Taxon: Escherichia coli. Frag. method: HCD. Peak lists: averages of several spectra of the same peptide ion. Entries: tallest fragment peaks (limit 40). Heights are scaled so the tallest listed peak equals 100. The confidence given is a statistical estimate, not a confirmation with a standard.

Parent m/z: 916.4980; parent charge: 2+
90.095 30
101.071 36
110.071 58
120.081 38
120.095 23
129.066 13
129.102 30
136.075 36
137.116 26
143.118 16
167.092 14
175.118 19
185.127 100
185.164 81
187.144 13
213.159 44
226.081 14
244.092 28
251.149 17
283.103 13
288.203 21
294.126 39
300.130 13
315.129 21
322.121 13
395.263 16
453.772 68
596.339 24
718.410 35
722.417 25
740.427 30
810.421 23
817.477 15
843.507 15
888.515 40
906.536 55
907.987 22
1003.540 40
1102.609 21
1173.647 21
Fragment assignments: 185.13 [y1]; 185.16 [a2]; 453.77 [y8++]; 906.54 [y8]; 213.16 [b2]; 101.07 [immonium Q]; 244.09 [internal-NE]; 596.34 [y11++]; 810.42 [y15++]; 907.99 [parent-NH3++]; 315.13 [internal-NEA]; 1173.65 [y11-H2O]; 226.08 [internal-NE-H2O]; 300.13 [internal-GQN]
Candidate: VIGQNEAVDAVSNAIR[Label:13C(6)15N(4)]R[Label:13C(6)15N(4)], fairly confident
Mods: a heavy SILAC label on R16 and a heavy SILAC label on R17 | Formula: C63[13C]12H130N18[15N]8O26 | Cleavages seen: 4 of 16 | Source protein: Chaperone protein ClpB (clpB, P63284) | Protein positions: 570-586